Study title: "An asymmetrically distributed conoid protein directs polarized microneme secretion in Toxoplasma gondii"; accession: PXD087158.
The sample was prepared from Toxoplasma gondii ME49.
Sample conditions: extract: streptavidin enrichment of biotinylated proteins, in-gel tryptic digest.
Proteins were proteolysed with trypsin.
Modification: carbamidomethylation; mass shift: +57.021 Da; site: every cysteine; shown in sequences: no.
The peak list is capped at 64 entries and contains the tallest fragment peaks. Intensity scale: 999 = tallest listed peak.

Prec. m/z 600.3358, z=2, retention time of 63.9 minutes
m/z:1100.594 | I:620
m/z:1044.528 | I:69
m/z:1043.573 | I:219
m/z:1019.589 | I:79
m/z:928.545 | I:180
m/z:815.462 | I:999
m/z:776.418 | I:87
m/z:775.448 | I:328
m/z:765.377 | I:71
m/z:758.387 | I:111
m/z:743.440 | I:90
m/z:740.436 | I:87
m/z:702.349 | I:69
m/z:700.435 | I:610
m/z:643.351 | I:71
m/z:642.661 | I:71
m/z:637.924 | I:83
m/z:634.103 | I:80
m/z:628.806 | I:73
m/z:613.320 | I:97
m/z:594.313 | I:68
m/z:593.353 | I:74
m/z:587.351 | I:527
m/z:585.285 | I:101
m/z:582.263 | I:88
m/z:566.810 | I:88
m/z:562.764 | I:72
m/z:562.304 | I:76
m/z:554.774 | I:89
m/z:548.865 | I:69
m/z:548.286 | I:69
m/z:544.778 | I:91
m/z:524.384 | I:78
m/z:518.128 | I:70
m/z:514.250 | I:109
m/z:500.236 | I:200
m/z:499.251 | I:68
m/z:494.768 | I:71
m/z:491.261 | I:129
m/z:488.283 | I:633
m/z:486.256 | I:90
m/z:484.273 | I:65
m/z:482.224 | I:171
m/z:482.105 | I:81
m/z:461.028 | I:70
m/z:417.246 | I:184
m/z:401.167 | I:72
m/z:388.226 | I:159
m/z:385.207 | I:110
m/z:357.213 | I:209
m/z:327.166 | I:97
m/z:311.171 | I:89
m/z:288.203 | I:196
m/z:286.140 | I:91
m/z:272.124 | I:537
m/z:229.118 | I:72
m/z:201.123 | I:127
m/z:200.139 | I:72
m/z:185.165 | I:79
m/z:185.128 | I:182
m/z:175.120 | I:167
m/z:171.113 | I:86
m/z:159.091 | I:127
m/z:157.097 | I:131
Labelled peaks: 175.120 [y1+ +R], 288.203 [y2+ +L], 417.246 [y3+ +E], 488.283 [y4+ +A], 587.351 [y5+ +V], 700.435 [y6+ +L], 815.462 [y7+ +D], 928.545 [y8+ +L], 1043.573 [y9+ +D], 1100.594 [y10+ +G], 157.097 [b2+ +VG], 272.124 [b3+ +D], 385.207 [b4+ +L], 500.236 [b5+ +D], 613.320 [b6+ +L], 482.224 [b5-H2O+], 357.213 [a4+], 171.113 [int(VA)], 201.123 [int(DL-CO)], 229.118 [int(DL)], 286.140 [int(GDL)], 401.167 [int(GDLD)]
Sequence: VGDLDLVAELR
Confidence in the match: confident
Mods: none | Formula: C52H90N14O18 | Monoisotopic mass: 1198.6558 Da | Precursor error: +1.1 ppm | Intensity explained: 62% | Taxon: Toxoplasma gondii | Measured neutral mass: 1198.657 Da | Stretches of unproven order: none